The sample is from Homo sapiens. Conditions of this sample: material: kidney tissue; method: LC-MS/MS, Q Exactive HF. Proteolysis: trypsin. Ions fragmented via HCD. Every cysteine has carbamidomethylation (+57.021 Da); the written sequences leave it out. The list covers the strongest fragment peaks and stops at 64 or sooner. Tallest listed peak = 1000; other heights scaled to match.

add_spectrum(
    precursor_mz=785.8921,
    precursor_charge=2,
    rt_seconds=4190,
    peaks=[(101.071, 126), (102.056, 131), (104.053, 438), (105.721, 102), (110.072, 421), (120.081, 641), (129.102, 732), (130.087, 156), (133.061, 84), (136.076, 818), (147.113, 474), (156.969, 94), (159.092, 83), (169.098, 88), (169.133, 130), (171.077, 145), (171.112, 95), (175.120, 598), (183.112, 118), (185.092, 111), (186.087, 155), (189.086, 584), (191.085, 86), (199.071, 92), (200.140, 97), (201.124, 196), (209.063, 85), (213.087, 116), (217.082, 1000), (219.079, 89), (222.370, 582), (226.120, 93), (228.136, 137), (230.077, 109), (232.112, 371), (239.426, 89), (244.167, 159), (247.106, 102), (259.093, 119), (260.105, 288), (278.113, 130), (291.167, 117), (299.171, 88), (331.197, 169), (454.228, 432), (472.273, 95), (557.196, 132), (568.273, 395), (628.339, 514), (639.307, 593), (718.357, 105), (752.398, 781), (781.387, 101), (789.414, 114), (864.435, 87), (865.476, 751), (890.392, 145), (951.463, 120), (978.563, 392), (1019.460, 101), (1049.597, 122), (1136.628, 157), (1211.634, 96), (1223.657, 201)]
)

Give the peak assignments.
m/z 147.113: y1 +K
m/z 291.167: y3 +GS
m/z 454.228: y4 +Y
m/z 568.273: y5 +N
m/z 639.307: y6 +A
m/z 752.398: y7 +L
m/z 865.476: y8 +L
m/z 978.563: y9 +L
m/z 1049.597: y10 +A
m/z 1136.628: y11 +S
m/z 1223.657: y12 +S
m/z 217.082: b2 +SE
m/z 129.102: y1-H2O
m/z 130.087: y1-NH3
m/z 199.071: b2-H2O
m/z 189.086: a2
m/z 186.087: int AN
m/z 191.085: int MS-CO
m/z 219.079: int MS
m/z 278.113: int NY
m/z 299.171: int LAN
m/z 102.056: imm. E
m/z 104.053: imm. M
m/z 136.076: imm. Y

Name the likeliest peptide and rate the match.
* SEMSSALLLANYGSK | 0.99

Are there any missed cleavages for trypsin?
None were missed.

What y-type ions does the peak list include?
y1, y3, y4, y5, y6, y7, y8, y9, y10, y11 and y12.

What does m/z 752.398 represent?
The annotation at m/z 752.398 is y7, which stands for the last 7 residues (LANYGSK), charge 1+.

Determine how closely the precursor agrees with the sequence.
A theoretical m/z of 785.8927 puts the error at -0.8 ppm.